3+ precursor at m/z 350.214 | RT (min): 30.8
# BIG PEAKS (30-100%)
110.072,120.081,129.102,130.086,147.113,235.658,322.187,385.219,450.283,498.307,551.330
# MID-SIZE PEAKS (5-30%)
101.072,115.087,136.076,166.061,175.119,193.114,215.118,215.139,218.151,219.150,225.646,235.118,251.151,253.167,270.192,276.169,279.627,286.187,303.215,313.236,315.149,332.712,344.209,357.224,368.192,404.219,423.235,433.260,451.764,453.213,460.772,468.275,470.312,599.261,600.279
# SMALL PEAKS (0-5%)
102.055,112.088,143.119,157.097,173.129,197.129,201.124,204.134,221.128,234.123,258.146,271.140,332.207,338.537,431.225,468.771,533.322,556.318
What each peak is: 112.088 = imm R-NH3, 120.081 = imm F, 129.102 = y1-H2O, 130.086 = y1-NH3, 147.113 = y1, 193.114 = b3++, 197.129 = int(LT-H2O), 215.139 = int(LT), 225.646 = y3++, 253.167 = b2-NH3, 270.192 = b2, 276.169 = y4++, 286.187 = y2-NH3, 303.215 = y2, 332.712 = y5++, 344.209 = precursor-H2O+++, 357.224 = a3, 368.192 = b3-NH3, 385.219 = b3, 433.260 = y3-NH3, 450.283 = y3, 451.764 = b7++, 468.275 = y7++, 470.312 = a4, 498.307 = b4, 533.322 = y4-H2O, 551.330 = y4
Putative peptide: LRDLTFRK
Confidence: very high
Modifications: none | Formula: C47H81N15O12 | Theoretical neutral mass: 1047.6189 Da | Share of listed intensity explained: 57% | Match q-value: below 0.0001 | Protein: Diacylglycerol kinase iota (Dgki, D3YWQ0) | Species: Mus musculus | Neutral mass: 1047.620 Da

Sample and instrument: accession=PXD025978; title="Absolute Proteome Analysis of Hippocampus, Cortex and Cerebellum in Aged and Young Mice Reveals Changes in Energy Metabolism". Source organism: Mus musculus. Sample conditions: strain: C57BL/10J; extract: SDS lysate, MED FASP LysC and trypsin digest. Proteins were digested with trypsin. The peptide ions were fragmented by HCD; the mass spectrometer was Q Exactive HF.